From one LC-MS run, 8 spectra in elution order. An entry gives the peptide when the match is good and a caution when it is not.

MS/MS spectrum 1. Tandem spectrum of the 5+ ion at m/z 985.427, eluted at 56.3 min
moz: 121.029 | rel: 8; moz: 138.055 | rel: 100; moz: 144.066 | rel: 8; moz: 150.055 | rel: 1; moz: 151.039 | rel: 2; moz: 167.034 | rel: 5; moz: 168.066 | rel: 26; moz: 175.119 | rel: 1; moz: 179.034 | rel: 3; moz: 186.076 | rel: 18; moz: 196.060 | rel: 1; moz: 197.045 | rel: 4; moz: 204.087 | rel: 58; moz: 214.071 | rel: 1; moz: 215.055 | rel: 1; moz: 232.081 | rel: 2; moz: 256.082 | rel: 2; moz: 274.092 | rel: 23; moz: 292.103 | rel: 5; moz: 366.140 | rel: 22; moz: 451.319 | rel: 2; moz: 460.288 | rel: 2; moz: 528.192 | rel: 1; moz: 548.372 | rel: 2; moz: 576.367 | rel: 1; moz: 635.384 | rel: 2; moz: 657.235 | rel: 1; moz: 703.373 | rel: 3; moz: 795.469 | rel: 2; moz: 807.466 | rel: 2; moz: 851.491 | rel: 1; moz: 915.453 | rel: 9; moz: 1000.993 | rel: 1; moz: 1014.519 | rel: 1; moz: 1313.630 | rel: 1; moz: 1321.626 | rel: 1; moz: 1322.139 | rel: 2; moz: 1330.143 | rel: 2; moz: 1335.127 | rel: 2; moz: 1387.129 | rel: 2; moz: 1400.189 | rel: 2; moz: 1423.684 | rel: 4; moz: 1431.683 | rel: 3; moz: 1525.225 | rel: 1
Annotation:
* 175.12 = y1 +R
* 460.29 = y4 +TAI
* 703.37 = y6 +QD
* 915.45 = y8 +PD
* 1014.52 = y9 +V
* 576.37 = b3 +(tmtpro)-GLT
* 851.49 = b5 +FQ
* 548.37 = a3
* 138.06 = HexNAc fragment oxonium
* 144.07 = HexNAc fragment oxonium
* 168.07 = HexNAc-2H2O oxonium
* 186.08 = HexNAc-H2O oxonium
* 204.09 = HexNAc oxonium
* 274.09 = NeuAc-H2O oxonium
* 292.10 = NeuAc oxonium
* 366.14 = HexHexNAc oxonium
* 528.19 = Hex2HexNAc oxonium
* 657.24 = HexHexNAcNeuAc oxonium
* 1322.14 = Y0²⁺
* 1423.68 = Y1²⁺
* 1525.23 = Y2²⁺
Possible identities: {"(tmtpro)-GLTFQQN(HexNAc5Hex6NeuAc1)ASSMC(cam)VPDQDTAIR selected as M+1": "90%"}
Cleavages seen: 7 of 20

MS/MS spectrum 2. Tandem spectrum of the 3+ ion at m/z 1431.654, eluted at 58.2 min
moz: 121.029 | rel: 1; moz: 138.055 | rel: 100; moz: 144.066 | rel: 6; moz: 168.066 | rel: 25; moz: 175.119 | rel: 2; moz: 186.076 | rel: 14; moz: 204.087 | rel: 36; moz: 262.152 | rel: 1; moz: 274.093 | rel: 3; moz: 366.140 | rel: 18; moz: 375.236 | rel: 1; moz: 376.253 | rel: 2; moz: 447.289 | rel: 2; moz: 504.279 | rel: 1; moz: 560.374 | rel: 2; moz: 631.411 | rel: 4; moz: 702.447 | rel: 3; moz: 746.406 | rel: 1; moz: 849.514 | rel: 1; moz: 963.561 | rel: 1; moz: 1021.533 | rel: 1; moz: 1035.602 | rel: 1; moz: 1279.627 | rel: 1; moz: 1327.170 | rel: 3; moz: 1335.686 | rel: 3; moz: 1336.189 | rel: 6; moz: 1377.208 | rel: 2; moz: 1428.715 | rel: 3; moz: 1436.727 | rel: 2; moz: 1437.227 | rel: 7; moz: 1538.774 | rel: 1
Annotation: no assignments
Possible identities: not identified

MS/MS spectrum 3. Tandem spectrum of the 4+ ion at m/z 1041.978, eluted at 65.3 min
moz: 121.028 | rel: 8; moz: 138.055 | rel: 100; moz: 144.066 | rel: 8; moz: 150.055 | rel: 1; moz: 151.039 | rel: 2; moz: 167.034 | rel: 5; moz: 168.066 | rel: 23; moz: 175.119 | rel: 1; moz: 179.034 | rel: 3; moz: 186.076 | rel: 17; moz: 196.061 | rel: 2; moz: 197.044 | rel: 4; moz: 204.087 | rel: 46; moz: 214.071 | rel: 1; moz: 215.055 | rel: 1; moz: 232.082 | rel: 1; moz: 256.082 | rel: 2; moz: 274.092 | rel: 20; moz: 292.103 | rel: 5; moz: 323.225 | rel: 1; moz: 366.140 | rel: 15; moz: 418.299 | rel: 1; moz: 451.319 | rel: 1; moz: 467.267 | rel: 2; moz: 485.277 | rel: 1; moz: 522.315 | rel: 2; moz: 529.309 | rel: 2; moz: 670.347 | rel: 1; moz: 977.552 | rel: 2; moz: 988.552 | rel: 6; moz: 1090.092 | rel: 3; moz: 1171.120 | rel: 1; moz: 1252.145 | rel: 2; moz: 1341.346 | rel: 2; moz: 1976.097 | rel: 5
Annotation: no assignments
Possible identities: unknown

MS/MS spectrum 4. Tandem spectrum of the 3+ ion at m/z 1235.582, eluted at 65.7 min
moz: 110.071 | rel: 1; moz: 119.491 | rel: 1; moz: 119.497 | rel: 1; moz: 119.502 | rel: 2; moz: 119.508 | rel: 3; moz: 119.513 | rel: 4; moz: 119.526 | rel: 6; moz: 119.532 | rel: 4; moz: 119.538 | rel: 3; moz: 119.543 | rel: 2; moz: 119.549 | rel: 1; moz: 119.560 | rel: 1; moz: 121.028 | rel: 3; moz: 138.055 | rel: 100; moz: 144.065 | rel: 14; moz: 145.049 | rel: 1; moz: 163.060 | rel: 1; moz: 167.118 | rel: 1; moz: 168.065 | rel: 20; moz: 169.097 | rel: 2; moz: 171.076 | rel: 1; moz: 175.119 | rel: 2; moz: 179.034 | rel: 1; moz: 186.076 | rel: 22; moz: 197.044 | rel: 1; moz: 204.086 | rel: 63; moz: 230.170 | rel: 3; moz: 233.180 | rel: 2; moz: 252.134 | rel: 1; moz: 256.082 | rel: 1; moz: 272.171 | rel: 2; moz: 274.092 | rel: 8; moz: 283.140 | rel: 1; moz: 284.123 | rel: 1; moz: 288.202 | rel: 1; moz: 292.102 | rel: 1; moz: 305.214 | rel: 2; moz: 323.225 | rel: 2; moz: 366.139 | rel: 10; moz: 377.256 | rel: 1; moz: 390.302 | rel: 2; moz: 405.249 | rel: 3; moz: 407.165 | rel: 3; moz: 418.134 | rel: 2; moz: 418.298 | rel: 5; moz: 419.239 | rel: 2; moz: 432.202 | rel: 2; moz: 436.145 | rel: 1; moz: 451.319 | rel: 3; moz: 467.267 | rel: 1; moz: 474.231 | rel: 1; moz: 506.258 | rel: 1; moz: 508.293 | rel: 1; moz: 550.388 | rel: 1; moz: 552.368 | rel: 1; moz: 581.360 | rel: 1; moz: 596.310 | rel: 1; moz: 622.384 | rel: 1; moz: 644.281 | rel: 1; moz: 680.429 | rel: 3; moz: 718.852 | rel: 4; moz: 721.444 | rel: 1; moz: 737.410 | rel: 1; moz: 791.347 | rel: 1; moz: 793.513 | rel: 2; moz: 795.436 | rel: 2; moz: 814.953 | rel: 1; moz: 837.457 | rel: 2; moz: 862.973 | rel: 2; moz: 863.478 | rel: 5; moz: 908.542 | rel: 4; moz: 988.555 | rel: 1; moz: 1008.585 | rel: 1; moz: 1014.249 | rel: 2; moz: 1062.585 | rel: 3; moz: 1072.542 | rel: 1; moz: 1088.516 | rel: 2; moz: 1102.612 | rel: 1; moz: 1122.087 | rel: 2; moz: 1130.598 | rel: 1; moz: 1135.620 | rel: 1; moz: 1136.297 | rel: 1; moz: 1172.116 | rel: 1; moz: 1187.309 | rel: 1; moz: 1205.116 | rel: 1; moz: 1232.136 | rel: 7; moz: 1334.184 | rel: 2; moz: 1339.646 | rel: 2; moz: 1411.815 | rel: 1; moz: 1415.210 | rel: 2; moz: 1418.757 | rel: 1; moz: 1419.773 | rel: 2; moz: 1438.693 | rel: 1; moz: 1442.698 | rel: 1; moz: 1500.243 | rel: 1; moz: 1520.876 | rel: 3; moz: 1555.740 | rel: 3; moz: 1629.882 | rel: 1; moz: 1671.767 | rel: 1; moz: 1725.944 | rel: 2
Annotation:
* 175.12 = y1 +R
* 272.17 = y2 +P
* 419.24 = y3 +F
* 837.46 = y7
* 418.30 = b1 +(tmtpro)-I
* 581.36 = b2 +Y
* 680.43 = b3 +V
* 793.51 = b4 +L
* 908.54 = b5 +D
* 390.30 = a1
* 138.06 = HexNAc fragment oxonium
* 144.07 = HexNAc fragment oxonium
* 168.07 = HexNAc-2H2O oxonium
* 186.08 = HexNAc-H2O oxonium
* 204.09 = HexNAc oxonium
* 366.14 = HexHexNAc oxonium
* 1130.60 = Y0²⁺
* 1232.14 = Y1²⁺
* 305.21 = whole tag
Possible identities: {"(tmtpro)-IYVLDGTQNDTAFVFPR plus an N-glycan near 1445 Da; its composition is open": "90%"}

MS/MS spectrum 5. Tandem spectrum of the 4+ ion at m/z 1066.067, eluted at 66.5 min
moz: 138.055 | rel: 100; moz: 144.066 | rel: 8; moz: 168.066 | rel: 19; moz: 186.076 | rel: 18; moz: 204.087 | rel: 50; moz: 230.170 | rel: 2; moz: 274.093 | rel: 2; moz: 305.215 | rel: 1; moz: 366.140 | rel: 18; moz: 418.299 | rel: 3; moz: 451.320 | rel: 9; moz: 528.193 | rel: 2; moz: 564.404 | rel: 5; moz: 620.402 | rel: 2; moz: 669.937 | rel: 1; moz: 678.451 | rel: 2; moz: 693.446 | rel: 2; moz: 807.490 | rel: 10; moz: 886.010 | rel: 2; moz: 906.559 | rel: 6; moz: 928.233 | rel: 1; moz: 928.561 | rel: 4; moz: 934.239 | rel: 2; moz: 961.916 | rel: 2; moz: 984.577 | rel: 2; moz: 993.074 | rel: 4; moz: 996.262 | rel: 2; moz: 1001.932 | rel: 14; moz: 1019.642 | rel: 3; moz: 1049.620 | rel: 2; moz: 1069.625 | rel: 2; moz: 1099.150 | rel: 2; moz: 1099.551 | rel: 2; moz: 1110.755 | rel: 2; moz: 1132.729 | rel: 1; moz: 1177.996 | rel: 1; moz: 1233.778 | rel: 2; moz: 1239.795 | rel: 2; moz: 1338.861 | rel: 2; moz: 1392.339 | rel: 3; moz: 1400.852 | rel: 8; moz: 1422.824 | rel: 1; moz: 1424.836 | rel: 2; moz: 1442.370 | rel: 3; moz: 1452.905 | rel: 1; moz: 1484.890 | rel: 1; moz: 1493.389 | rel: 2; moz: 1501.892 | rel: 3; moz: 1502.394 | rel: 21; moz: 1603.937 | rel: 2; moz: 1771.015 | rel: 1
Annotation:
* 451.32 = y1 +K(tmtpro)
* 564.40 = y2 +L
* 693.45 = y3 +E
* 807.49 = y4 +N
* 906.56 = y5 +V
* 1019.64 = y6 +L
* 1132.73 = y7 +L
* 1233.78 = y8 +T
* 418.30 = b1 +(tmtpro)-I
* 678.45 = b3 +FL
* 1110.76 = b4 +K(tmtpro)
* 1239.80 = b5 +E
* 620.40 = b5²⁺
* 1338.86 = b6 +V
* 669.94 = b6²⁺
* 1452.91 = b7 +N
* 138.06 = HexNAc fragment oxonium
* 144.07 = HexNAc fragment oxonium
* 168.07 = HexNAc-2H2O oxonium
* 186.08 = HexNAc-H2O oxonium
* 204.09 = HexNAc oxonium
* 366.14 = HexHexNAc oxonium
* 528.19 = Hex2HexNAc oxonium
* 934.24 = Y0³⁺
* 1001.93 = Y1³⁺
* 1069.63 = Y2³⁺
* 1400.85 = Y0²⁺
* 1502.39 = Y1²⁺
* 1603.94 = Y2²⁺
* 305.22 = whole tag
Possible identities: {"(tmtpro)-IFLK(tmtpro)EVN(HexNAc4Hex4)DTLLVNELK(tmtpro)": "90%"}
Cleavages seen: 14 of 15

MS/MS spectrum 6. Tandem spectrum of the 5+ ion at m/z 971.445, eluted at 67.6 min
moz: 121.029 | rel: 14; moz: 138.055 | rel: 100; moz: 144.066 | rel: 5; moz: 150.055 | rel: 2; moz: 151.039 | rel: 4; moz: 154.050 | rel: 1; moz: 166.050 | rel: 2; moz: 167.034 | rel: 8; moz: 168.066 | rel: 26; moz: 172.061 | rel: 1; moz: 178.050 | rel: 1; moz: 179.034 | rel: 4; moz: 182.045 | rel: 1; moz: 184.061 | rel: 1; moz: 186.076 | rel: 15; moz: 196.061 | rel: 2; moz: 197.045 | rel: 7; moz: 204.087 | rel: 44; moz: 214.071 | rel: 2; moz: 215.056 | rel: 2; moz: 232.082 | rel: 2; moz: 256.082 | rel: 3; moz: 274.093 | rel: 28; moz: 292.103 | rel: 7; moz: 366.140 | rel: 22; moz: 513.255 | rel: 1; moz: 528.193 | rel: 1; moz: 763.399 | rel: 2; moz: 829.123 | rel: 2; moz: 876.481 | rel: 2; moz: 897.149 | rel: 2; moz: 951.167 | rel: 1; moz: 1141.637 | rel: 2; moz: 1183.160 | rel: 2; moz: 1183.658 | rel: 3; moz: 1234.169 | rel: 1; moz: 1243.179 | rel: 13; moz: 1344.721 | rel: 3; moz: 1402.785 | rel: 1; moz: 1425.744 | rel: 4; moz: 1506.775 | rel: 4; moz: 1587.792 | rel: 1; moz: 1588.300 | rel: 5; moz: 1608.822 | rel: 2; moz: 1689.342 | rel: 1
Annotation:
* 513.26 = y4
* 763.40 = y6 +HL
* 876.48 = y7 +L
* 1402.79 = y12
* 138.06 = HexNAc fragment oxonium
* 144.07 = HexNAc fragment oxonium
* 168.07 = HexNAc-2H2O oxonium
* 186.08 = HexNAc-H2O oxonium
* 204.09 = HexNAc oxonium
* 274.09 = NeuAc-H2O oxonium
* 292.10 = NeuAc oxonium
* 366.14 = HexHexNAc oxonium
* 528.19 = Hex2HexNAc oxonium
* 829.12 = Y1³⁺
* 1141.64 = Y0²⁺
* 1243.18 = Y1²⁺
* 1344.72 = Y2²⁺
* 1425.74 = Y3²⁺
* 1506.78 = Y4²⁺
* 1587.79 = Y5²⁺
* 1588.30 = Y5²⁺ M+1
Possible identities: {"(tmtpro)-NSFN(HexNAc5Hex6NeuAc2)ISNLLVLHLSHNR selected as M+1": "90%"}
Cleavages seen: 4 of 16

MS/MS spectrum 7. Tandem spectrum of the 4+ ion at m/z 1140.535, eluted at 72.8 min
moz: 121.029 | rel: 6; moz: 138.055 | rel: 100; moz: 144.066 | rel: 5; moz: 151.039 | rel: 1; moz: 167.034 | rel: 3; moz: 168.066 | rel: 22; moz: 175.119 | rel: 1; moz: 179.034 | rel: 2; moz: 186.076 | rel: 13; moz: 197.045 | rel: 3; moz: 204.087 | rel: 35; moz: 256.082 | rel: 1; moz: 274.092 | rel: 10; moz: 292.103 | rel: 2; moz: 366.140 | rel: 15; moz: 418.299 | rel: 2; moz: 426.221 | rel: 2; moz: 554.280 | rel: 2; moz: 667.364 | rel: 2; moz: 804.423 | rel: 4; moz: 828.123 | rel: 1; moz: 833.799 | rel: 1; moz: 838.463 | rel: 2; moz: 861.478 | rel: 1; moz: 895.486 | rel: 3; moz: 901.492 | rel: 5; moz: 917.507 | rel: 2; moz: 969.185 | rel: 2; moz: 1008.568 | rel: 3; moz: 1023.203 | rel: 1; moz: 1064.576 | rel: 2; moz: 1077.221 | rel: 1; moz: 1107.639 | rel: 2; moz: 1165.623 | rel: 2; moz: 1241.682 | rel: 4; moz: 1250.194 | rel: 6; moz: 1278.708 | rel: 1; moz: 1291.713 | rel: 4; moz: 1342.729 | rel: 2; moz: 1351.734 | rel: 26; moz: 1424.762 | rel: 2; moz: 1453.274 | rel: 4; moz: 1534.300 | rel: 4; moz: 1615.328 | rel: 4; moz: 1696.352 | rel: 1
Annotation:
* 175.12 = y1 +R
* 426.22 = y3 +HN
* 554.28 = y4 +Q
* 667.36 = y5 +L
* 804.42 = y6 +H
* 917.51 = y7 +I
* 1064.58 = y8 +F
* 1165.62 = y9 +T
* 1278.71 = y10 +L
* 418.30 = b1 +(tmtpro)-L
* 838.46 = b5
* 895.49 = b6 +G
* 1008.57 = b7 +L
* 1107.64 = b8 +V
* 138.06 = HexNAc fragment oxonium
* 144.07 = HexNAc fragment oxonium
* 168.07 = HexNAc-2H2O oxonium
* 186.08 = HexNAc-H2O oxonium
* 204.09 = HexNAc oxonium
* 274.09 = NeuAc-H2O oxonium
* 292.10 = NeuAc oxonium
* 366.14 = HexHexNAc oxonium
* 833.80 = Y0³⁺
* 901.49 = Y1³⁺
* 969.19 = Y2³⁺
* 1023.20 = Y3³⁺
* 1077.22 = Y4³⁺
* 1250.19 = Y0²⁺
* 1351.73 = Y1²⁺
* 1424.76 = Y1+Fuc²⁺
* 1453.27 = Y2²⁺
* 1534.30 = Y3²⁺
* 1615.33 = Y4²⁺
* 1696.35 = Y5²⁺
Possible identities: {"(tmtpro)-LGSFEGLVN(HexNAc4Hex5Fuc1NeuAc1)LTFIHLQHNR": "90%"}
Cleavages seen: 14 of 18

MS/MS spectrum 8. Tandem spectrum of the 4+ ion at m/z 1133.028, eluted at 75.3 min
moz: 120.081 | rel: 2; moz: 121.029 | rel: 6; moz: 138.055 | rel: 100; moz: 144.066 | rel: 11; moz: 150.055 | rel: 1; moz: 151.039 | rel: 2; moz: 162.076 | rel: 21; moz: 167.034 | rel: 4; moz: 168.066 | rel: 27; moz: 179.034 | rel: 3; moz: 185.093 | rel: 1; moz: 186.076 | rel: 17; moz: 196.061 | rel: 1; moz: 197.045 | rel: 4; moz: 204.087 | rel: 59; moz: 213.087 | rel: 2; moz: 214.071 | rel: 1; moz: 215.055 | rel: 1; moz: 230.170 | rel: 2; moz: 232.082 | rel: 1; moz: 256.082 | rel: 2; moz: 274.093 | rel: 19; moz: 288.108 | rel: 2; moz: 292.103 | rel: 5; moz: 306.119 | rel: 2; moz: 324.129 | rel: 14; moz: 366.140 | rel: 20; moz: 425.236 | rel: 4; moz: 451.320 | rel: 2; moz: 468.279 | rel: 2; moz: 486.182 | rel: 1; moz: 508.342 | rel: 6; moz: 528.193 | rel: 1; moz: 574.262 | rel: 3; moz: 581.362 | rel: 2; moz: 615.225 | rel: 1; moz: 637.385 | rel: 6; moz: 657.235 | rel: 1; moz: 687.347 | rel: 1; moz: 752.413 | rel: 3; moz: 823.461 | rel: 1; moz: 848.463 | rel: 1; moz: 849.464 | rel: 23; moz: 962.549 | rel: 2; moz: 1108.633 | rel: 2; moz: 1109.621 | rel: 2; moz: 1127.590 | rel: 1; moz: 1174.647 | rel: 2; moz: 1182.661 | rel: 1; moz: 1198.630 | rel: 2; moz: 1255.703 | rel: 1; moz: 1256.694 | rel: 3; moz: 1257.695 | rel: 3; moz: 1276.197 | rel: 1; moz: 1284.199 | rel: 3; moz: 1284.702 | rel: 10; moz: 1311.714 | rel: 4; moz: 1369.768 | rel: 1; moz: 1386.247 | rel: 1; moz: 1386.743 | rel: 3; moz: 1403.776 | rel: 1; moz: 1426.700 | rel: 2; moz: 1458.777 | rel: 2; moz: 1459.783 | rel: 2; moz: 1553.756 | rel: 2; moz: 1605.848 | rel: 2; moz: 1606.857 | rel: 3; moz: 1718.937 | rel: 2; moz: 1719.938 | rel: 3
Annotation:
* 451.32 = y1 +K(tmtpro)
* 508.34 = y2 +G
* 637.39 = y3 +E
* 849.46 = y5 +PD
* 425.24 = y5²⁺
* 962.55 = y6 +L
* 1109.62 = y7 +F
* 1256.69 = y8 +F
* 1369.77 = y9 +I
* 468.28 = b1 +(tmtpro)-Y
* 581.36 = b2 +L
* 823.46 = b5 +GNA
* 1108.63 = b8 +TAI
* 1255.70 = b9 +F
* 138.06 = HexNAc fragment oxonium
* 144.07 = HexNAc fragment oxonium
* 168.07 = HexNAc-2H2O oxonium
* 186.08 = HexNAc-H2O oxonium
* 204.09 = HexNAc oxonium
* 274.09 = NeuAc-H2O oxonium
* 292.10 = NeuAc oxonium
* 366.14 = HexHexNAc oxonium
* 528.19 = Hex2HexNAc oxonium
* 657.24 = HexHexNAcNeuAc oxonium
* 1182.66 = Y0²⁺
* 1284.20 = Y1²⁺
* 185.09 = PD-CO internal
* 213.09 = PD internal
* 120.08 = imm(F)
* 1257.70 = y8 M+1
* 1284.70 = Y1²⁺ M+1
Possible identities: {"(tmtpro)-YLGN(HexNAc3Hex6NeuAc2)ATAIFFLPDEGK(tmtpro) selected as M+1": "90%"}
Cleavages seen: 11 of 15

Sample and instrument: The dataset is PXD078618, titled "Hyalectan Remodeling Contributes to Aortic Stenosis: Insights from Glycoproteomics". In terms of species, the sample is from Homo sapiens. Guanidine HCl extracts of valve leaflets; reduction, alkylation, trypsin/LysC digestion, C18 cleanup, TMTpro 16plex labelling, HILIC-Z glycopeptide enrichment into 16 fractions; nanoLC C18 on Orbitrap Ascend with HCD-alt-EThcD. Sample details: material: aortic valve leaflet; extract: guanidine HCl extract, glycopeptide enriched (HILIC-Z); multiplexed groups: control valve, noncalcified and calcified regions of diseased valve, pooled reference. Enzymatic digestion was performed using trypsin. Acquired on Orbitrap Ascend with HCD.